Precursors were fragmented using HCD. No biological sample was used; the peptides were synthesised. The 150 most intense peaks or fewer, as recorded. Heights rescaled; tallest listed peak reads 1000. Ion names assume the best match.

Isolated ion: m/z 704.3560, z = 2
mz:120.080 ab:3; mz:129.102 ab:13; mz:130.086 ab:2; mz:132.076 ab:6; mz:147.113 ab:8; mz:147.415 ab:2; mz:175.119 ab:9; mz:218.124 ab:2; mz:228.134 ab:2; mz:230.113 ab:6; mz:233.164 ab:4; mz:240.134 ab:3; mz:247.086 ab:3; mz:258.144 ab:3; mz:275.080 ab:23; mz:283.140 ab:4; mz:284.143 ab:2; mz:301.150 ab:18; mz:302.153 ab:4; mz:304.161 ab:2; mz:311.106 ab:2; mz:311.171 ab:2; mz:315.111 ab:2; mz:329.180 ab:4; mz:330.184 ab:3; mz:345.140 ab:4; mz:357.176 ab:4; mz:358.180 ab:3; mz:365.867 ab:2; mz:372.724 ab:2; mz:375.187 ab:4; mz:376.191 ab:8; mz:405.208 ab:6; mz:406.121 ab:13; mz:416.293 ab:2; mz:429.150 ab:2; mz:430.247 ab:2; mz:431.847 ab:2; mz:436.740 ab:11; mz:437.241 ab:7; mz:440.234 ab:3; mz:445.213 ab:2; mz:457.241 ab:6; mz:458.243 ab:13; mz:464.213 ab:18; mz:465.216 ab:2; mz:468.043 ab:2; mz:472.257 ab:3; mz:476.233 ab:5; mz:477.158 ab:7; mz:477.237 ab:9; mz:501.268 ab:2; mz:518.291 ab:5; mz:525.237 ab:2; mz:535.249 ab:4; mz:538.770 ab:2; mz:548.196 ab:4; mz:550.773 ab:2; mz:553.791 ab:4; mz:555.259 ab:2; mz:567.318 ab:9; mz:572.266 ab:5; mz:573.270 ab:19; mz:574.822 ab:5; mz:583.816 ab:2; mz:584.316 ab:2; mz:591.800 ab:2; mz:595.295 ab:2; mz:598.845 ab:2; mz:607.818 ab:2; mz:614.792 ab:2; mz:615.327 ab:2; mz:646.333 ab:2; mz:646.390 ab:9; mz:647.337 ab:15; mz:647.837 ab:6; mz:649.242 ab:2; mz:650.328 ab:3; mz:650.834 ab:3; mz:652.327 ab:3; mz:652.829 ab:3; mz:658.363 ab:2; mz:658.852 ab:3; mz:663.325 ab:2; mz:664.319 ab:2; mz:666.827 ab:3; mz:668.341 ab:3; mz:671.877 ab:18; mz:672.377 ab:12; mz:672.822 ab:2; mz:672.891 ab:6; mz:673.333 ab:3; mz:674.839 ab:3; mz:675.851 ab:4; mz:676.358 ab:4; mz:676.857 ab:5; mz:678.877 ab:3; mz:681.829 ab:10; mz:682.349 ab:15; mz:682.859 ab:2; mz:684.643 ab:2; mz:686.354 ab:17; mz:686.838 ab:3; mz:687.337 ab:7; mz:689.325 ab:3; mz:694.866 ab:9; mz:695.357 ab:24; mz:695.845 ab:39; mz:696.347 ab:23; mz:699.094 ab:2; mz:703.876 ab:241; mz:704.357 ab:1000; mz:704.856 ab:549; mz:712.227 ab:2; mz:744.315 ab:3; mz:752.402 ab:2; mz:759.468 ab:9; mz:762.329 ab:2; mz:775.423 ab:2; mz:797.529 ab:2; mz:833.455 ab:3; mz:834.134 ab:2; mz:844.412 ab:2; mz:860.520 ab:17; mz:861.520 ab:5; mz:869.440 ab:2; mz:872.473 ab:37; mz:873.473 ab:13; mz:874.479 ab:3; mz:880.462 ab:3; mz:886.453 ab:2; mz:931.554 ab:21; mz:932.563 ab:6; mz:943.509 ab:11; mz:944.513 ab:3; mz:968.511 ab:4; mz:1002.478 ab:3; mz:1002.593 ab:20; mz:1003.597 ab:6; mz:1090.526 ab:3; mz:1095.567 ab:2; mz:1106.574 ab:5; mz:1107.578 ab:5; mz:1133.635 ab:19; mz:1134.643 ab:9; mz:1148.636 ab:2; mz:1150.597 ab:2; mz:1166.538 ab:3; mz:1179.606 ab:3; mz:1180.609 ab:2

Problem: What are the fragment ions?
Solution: 175.119 = y1; 304.161 = y2; 405.208 = y3; 518.291 = y4; 646.390 = y5; 759.468 = y6; 860.520 = y7; 931.554 = y8; 1002.593 = y9; 1133.635 = y10; 567.318 = y10 2+; 647.337 = y11 2+; 275.080 = b2; 406.121 = b3; 477.158 = b4; 548.196 = b5; 649.242 = b6; 762.329 = b7; 501.268 = y4-NH3; 744.315 = b7-H2O; 247.086 = a2; 695.357 = parent-H2O 2+; 695.845 = parent-NH3 2+; 704.357 = parent 2+; 647.837 = y11 2+ isotope; 696.347 = parent-NH3 2+ isotope; 704.856 = parent 2+ isotope; 861.520 = y7 isotope; 932.563 = y8 isotope; 1003.597 = y9 isotope; 1134.643 = y10 isotope

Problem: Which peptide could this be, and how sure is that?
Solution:
* NC[Carbamidomethyl]MAATLKITER (0.99)

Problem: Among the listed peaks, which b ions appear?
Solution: b2, b3, b4, b5, b6 and b7.

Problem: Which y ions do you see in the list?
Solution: y1, y2, y3, y4, y5, y6, y7, y8, y9, y10 and y11.